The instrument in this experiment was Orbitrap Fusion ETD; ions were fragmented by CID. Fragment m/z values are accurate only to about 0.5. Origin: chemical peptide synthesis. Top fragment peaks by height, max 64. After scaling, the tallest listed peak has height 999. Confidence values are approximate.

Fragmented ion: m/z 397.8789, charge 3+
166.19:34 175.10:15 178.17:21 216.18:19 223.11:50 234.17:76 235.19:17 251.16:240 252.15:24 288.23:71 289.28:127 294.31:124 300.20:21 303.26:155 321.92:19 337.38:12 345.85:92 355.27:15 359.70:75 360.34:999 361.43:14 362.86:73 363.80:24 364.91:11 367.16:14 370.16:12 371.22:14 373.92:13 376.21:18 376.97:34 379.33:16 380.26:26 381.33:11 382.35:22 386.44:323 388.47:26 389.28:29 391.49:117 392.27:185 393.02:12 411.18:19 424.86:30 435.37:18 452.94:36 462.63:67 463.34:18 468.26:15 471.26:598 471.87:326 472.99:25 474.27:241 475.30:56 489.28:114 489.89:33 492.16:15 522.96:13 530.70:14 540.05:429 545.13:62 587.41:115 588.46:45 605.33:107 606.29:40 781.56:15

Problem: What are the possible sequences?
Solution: LHC[+57.0215]GHLWLR (0.99)

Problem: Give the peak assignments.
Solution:
a2: 223.11
b2: 251.16
y2: 288.23
y4²⁺ or b5-H2O²⁺: 294.31
b5²⁺: 303.26
b6²⁺: 359.70
y5²⁺: 362.86
y6²⁺: 391.49
p-H2O³⁺: 392.27
b7²⁺: 452.94
y7²⁺: 471.26
y3: 474.27
y3 iso1: 475.30
y8²⁺: 540.05
y4: 587.41
y4 iso1: 588.46
b5: 605.33
b5 iso1: 606.29

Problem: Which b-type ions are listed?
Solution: b2, b5, b6 and b7.